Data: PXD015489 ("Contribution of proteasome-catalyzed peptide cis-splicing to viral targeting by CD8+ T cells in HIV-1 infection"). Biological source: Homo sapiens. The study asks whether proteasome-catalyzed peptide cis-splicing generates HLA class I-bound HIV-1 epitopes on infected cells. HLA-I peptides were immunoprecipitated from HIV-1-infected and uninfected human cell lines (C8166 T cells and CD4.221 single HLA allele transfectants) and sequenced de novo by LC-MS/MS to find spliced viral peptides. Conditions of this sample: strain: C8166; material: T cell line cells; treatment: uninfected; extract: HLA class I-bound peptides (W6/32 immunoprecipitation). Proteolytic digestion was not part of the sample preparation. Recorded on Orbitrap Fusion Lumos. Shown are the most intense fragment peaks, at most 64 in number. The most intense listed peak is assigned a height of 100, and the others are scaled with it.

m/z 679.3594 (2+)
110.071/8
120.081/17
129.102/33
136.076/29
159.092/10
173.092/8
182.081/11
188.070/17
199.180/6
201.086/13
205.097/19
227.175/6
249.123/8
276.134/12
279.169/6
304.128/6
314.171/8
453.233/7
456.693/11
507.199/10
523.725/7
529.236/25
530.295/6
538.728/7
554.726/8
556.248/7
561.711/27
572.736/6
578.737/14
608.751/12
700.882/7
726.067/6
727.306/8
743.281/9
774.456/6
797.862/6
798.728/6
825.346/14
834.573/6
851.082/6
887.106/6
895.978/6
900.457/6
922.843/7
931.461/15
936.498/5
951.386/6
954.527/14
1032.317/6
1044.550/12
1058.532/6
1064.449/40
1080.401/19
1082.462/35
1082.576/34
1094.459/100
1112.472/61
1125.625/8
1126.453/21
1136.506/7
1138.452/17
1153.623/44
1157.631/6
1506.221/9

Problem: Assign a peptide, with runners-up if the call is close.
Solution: AELIERLEQAW (prob. 0.99)

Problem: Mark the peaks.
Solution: imm W 159.092 | a_2 173.092 | b_2 201.086 | y_1 205.097 | y_2 276.134 | b_3 314.171 | y_7 931.461 | b_8 954.527 | y_8 1044.550 | b_9 1082.576 | a_10 1125.625 | b_10 1153.623 | y_9 1157.631